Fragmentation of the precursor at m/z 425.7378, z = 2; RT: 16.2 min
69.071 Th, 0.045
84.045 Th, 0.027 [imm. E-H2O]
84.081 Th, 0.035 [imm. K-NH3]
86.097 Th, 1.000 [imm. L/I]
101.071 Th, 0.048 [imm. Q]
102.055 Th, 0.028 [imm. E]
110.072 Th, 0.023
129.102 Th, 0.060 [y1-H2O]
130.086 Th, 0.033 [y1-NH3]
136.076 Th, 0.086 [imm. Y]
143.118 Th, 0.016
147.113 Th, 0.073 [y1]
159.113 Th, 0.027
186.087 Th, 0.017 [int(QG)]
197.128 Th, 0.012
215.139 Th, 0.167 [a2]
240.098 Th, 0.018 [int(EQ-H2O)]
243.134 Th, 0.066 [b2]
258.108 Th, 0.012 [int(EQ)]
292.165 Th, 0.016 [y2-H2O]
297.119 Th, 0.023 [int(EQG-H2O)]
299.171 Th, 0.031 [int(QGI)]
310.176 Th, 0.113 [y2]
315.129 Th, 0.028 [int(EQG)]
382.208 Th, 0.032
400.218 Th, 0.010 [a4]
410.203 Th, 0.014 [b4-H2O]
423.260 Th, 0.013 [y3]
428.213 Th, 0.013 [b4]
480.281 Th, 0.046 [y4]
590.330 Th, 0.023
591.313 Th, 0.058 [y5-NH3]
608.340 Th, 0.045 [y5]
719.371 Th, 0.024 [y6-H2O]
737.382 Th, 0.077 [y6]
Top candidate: IEQGIYK
How sure: confident, 99%
Close rivals: none
Molecular formula: C39H63N9O12; Calculated mass: 849.4596 Da; Mass error: +1.7 ppm; Backbone bonds with an ion: 6 of 6; Protein: Corrinoid/iron-sulfur protein large subunit (acsC, F4LVQ0); Stretches of unproven order: none

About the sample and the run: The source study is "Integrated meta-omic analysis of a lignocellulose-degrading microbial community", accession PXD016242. Recorded for this sample: organism: SEM1b microbial consortium (Ruminiclostridium thermocellum, Coprothermobacter proteolyticus, Methanothermobacter thermautotrophicus and others); material: cells from culture; medium: spruce cellulose medium; time: 23 h. Digestion enzyme: trypsin. Instrument and fragmentation method: Q Exactive, HCD.